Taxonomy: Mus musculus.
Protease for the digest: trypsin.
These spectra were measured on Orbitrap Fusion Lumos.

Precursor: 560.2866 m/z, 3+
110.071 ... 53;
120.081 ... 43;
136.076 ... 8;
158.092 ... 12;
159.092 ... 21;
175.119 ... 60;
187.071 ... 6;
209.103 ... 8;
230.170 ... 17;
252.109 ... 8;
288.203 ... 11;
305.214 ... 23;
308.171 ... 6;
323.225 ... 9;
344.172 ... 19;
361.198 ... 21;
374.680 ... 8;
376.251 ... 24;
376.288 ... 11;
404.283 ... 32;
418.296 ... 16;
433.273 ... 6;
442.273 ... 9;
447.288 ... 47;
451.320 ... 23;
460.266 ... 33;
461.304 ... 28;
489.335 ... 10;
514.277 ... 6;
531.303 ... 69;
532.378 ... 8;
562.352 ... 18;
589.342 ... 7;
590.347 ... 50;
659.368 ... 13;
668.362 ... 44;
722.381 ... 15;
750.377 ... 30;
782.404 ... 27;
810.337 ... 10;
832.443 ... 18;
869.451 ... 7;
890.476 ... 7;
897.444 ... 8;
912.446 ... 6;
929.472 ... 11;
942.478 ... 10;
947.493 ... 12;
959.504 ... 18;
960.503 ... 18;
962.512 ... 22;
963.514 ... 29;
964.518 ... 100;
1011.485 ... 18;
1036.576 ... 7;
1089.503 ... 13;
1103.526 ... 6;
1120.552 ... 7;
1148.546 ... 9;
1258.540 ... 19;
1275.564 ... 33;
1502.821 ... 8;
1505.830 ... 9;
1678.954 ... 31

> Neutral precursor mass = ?
Computed: 1677.838 Da. Method: (m/z − 1.00728) × 3.

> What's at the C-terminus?
Arginine, symbol R.

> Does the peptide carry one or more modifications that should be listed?
Yes. To be listed: a TMTpro tag on the N-terminus and carbamidomethylation on C4.

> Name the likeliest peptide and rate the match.
(tmtpro)-VGEC(cam)FNHAVWR (0.99)

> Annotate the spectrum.
- y4, 531.30
- y1, 175.12
- Imm-H, 110.07
- b3, 590.35
- y5, 668.36
- Imm-F, 120.08
- y3, 460.27
- y10, 1275.56
- b1, 404.28
- b4, 750.38
- b2, 461.30
- y6, 782.40
- whole tag, 305.21
- y2, 361.20
- Imm-W, 159.09
- y2-NH3, 344.17
- y10-NH3, 1258.54
- b6, 1011.49
- a3, 562.35
- a4, 722.38
- y8, 1089.50
- y1-NH3, 158.09
- y7, 929.47
- a1, 376.29
- b7, 1148.55
- b5, 897.44
- internal NH, 252.11
- internal HA, 209.10
- a5, 869.45
- a7, 1120.55
- y4-NH3, 514.28
- y7-NH3, 912.45
- internal HAV, 308.17
- internal GE, 187.07

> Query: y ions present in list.
y1, y2, y3, y4, y5, y6, y7, y8 and y10.